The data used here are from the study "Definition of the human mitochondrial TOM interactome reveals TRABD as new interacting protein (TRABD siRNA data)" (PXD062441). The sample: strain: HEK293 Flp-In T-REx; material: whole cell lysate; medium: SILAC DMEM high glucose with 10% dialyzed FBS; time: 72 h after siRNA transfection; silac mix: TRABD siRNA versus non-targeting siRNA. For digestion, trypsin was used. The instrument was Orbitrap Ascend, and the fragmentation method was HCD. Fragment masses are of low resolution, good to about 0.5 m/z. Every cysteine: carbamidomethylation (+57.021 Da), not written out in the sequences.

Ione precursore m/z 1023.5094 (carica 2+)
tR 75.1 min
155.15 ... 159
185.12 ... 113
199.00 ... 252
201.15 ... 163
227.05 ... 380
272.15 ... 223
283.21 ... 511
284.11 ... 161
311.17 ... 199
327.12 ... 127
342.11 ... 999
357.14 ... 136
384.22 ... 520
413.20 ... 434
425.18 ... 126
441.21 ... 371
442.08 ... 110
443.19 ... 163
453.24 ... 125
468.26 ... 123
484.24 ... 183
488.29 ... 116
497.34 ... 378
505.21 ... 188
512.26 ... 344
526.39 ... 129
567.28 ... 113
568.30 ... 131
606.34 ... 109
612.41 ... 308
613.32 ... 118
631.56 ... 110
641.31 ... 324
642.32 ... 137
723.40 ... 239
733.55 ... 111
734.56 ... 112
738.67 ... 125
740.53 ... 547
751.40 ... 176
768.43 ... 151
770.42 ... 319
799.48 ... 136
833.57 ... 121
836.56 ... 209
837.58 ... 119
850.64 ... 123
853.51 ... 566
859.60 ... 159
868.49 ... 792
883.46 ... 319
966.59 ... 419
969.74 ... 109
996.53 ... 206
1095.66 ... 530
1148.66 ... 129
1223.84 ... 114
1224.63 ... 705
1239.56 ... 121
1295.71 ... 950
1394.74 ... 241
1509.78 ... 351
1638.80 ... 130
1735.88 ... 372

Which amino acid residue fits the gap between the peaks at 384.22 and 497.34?
The gap equals 113.12 and corresponds to leucine or isoleucine (L/I), which has a residue mass of 113.08.

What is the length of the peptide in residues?
Residue count: 17.

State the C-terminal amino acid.
Lysine (K).

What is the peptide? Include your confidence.
FYPEDVAEELIQDITQK[Label:13C(6)15N(2)]
ID confidence: 0.99

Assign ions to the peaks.
y11 (1295.71); y15++ (868.49); y10 (1224.63); y7 (853.51); y6 (740.53); y9 (1095.66); y3 (384.22); y2 or a2 (283.21); y8 (966.59); y4 (497.34); y15 (1735.88); y13 (1509.78); y5 (612.41); y12 (1394.74); a6 or y6-NH3 (723.40); y7-NH3 (836.56); b2 (311.17); b6 (751.40); y15-H2O++ (859.60); y1 (155.15); y14 (1638.80); y7-NH3 M+1 (837.58); y5 M+1 (613.32)

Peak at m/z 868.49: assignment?
The peak at m/z 868.49 belongs to y15++, i.e. the last 15 residues (PEDVAEELIQDITQK), charge 2+.